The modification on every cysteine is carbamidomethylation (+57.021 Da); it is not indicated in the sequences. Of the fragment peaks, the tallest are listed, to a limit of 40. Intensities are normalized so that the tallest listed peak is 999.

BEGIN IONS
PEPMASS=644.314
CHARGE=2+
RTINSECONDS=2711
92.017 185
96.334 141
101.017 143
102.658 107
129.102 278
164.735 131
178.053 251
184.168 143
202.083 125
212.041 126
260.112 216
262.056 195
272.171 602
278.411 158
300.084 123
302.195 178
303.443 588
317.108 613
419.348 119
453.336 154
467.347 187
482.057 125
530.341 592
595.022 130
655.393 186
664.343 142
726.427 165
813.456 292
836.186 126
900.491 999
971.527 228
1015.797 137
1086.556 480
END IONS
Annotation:
ion	m/z
b2	202.083
y2	272.171
b3-NH3	300.084
b3	317.108
y6	655.393
y7	726.427
y8	813.456
y9	900.491
y10	971.527
y11	1086.556
Likeliest peptide: SNDASSANVAVPR (prob. 90%)
PTMs: none; Calculated mass: 1286.6215 Da; Backbone bonds with an ion: 7 of 12; Taxon: Drosophila virilis; Neutral mass: 1286.613 Da; Residues whose order the peaks leave open: S1-N2, N8-V11, P12-R13

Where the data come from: The sample analysed here came from Drosophila virilis. Sample details: treatment: FLAG-only control pull-down; extract: anti-FLAG affinity purification, on-bead tryptic digest. Enzymatic digestion was performed using trypsin. Precursors were fragmented using HCD; instrument: Q Exactive HF.